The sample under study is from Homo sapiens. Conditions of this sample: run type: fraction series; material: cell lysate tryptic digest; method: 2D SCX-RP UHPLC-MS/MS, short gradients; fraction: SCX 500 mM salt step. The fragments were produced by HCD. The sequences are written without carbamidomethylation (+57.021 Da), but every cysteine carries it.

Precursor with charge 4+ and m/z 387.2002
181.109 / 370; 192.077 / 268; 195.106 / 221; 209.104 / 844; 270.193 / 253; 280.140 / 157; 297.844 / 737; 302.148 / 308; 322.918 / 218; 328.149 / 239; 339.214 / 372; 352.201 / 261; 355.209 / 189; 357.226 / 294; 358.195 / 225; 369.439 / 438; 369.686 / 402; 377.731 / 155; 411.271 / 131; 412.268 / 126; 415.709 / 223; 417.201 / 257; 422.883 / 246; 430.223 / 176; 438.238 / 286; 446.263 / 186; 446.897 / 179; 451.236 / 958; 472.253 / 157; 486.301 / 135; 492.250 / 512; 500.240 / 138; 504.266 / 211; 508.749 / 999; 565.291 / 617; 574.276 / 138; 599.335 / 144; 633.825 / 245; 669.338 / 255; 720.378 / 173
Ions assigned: 302.148 y2 +PW, 451.236 y7++, 508.749 y8++ +D, 565.291 y9++ +L, 633.825 y10++ +H, 422.883 y10+++, 669.338 y11++ +A, 492.250 y12+++ +H, 369.439 y12++++, 209.104 b2 +AH, 280.140 b3 +A, 417.201 b4 +H, 500.240 y8-NH3++, 181.109 a2, 369.686 y12++++ 13C
Rank 1: AHAHLDTGRREPW
Match confidence: 99%
Mods: none | Precursor mass error: +7.8 ppm | Matched intensity: 54% | Bond coverage: 7 of 12 | Organism: Homo sapiens